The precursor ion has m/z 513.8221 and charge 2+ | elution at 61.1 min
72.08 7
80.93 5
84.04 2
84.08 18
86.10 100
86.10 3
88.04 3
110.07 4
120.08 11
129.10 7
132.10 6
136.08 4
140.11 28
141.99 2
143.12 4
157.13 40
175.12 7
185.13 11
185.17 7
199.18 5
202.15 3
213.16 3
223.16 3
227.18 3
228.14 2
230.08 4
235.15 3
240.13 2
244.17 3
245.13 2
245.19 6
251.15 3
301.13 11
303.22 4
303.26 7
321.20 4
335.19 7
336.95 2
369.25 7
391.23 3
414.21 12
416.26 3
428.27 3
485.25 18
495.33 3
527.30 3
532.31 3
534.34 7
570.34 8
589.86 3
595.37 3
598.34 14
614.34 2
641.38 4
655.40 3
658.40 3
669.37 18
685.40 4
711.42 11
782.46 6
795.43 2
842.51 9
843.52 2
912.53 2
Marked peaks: L/I immonium at 86.10 | H immonium at 110.07 | y1+ at 132.10 | Y immonium at 136.08 | a2+ at 157.13 | b2+ at 185.13 | int HI-CO at 223.16 | y2-H2O+ at 227.18 | y2+ at 245.19 | int HI at 251.15 | int YH at 301.13 | b5++ at 335.19 | b3+ at 369.25 | int YHI at 414.21 | int K(+56.03)YH at 485.25 | y4+ at 495.33 | b4+ at 532.31 | int LK(+56.03)YH at 598.34 | a5+ at 641.38 | y5+ at 658.40 | b5+ at 669.37 | b6+ at 782.46 | y6+ at 842.51
Suggested sequence: ALK(+56.03)YHILL
ID confidence: 90%
Other candidates: none in contention
Modifications: propionylation on K3; Chemical formula: C51H83N11O11; Theoretical neutral mass: 1025.6274 Da; Intensity explained: 59%; Backbone bonds with an ion: 6 of 7; Stretches of unproven order: A1-L2

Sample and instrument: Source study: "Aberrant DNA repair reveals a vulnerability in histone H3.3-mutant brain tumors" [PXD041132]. Material from Homo sapiens was analysed. Conditions of this sample: strain: U2OS; material: cells (histone gel bands from total extract). Digestion was done with trypsin. The measurements used Q Exactive HF as the mass spectrometer and HCD for fragmentation.